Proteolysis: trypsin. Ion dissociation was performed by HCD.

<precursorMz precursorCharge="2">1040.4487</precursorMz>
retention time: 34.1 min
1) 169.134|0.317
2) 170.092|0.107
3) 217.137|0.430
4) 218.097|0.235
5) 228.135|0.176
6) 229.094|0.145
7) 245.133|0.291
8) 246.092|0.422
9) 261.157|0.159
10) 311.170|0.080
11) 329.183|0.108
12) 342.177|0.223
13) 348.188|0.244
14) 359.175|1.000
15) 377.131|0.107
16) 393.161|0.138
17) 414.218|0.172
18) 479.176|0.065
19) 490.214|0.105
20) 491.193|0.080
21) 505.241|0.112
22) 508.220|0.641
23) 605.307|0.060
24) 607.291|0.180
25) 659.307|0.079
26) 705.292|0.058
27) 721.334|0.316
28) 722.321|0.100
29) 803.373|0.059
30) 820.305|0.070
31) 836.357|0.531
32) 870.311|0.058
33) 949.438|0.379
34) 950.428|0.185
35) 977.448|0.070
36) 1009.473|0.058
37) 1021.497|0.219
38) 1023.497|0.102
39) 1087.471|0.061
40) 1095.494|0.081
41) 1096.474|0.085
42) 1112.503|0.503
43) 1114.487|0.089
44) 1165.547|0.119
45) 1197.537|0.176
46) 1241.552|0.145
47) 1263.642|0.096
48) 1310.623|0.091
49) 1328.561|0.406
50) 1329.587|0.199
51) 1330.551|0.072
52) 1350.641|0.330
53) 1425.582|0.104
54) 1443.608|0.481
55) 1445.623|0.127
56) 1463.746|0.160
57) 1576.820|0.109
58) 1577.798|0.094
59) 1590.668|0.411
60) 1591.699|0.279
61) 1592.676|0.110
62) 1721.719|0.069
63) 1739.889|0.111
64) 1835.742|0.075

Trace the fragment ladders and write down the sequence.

With m/z 1040.4487 and charge 2+, the precursor has a neutral mass of 2078.883 Da.

With water plus a proton (19.018) as the starting point, the y ladder from the C-terminus reads:
y2 261.157: +242.139 = a gap, perhaps E + L/I, or K + N
y3 348.188: +87.031 = S
y4 508.220: +160.032 = C(+57.02)
y5 607.291: +99.071 = V
y6 721.334: +114.043 = N
y7 836.357: +115.023 = D
y8 949.438: +113.081 = L/I
y9 1112.503: +163.065 = Y
y10 1241.552: +129.049 = E
y12 1443.608: +202.056 = a gap, perhaps D + S
y13 1590.668: +147.060 = F
y14 1721.719: +131.051 = M
The gap from the last y ion to the whole peptide (MH+) is 358.17, which corresponds to a gap that this step does not resolve

b series, N-terminal residue first, counted from a proton (1.007):
b2 245.133: +244.126 = a gap, perhaps F + P, or L/I + M
b3 359.175: +114.042 = N
b4 490.214: +131.039 = M

That gives <gap 244.126>NMF<gap 202.056>EYLDNVC(cam)S<gap 242.139>; these steps do not settle the rest. L stands for leucine or isoleucine, which have the same mass.

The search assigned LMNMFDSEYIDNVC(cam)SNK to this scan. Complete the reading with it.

The gap of 244.126 is LM, calculated 244.125.
The gap of 202.056 is DS, calculated 202.059.
The gap of 242.139 is NK, calculated 242.138.
Whole peptide: calculated 2078.875 Da, measured 2078.883.

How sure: high
Fragment ions:
a2	217.137
int MN-CO	218.097
b2	245.133
int MN	246.092
y2	261.157
y3	348.188
b3	359.175
int MNM	377.131
int NMF	393.161
int FDSE	479.176
b4	490.214
y4-NH3	491.193
y4	508.220
y5	607.291
y6	721.334
y7	836.357
y8	949.438
y9-NH3	1095.494
y9	1112.503
y10	1241.552
y11	1328.561
y12-H2O	1425.582
y12	1443.608
y13	1590.668
y14	1721.719
y15	1835.742